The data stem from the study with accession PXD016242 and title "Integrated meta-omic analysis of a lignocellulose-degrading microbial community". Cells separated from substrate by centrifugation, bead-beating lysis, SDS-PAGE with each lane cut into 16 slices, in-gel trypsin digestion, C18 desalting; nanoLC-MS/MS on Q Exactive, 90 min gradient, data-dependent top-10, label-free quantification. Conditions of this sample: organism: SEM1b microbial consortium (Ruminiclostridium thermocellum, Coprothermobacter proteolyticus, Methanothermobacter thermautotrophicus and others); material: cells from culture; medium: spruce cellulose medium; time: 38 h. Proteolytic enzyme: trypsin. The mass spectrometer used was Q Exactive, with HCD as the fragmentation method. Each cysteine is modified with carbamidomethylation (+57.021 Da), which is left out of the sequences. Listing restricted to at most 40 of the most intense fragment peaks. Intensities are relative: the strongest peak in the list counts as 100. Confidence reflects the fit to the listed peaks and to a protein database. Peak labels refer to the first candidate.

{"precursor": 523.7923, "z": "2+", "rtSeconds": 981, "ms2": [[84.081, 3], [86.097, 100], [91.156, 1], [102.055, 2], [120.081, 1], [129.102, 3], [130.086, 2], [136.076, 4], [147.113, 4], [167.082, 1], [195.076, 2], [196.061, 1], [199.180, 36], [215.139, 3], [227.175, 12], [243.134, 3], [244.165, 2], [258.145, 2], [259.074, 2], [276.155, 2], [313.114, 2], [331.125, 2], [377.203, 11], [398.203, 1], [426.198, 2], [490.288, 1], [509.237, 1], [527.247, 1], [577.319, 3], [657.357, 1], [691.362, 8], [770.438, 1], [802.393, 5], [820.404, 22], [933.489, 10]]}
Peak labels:
- 147.11: y(1)
- 276.16: y(2)
- 377.20: y(3)
- 490.29: y(4)
- 577.32: y(5)
- 691.36: y(6)
- 820.40: y(7)
- 933.49: y(8)
- 227.18: b(2)
- 129.10: y(1)-H2O
- 130.09: y(1)-NH3
- 258.15: y(2)-H2O
- 802.39: y(7)-H2O
- 199.18: a(2)
- 215.14: internal IT
- 243.13: internal LE
- 313.11: internal ENS-H2O
- 331.13: internal ENS
- 84.08: imm K-NH3
- 86.10: imm L/I
- 102.06: imm E
Putative IDs: {"ILENSITEK": "firm, 99%"}
Modifications: none; Calculated monoisotopic mass: 1045.5655 Da; Precursor error: +4.3 ppm; Explained intensity: 91%; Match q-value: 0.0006; Protein: Aminotransferase (Cthe_0580, A3DCY7); Taxon: Acetivibrio thermocellus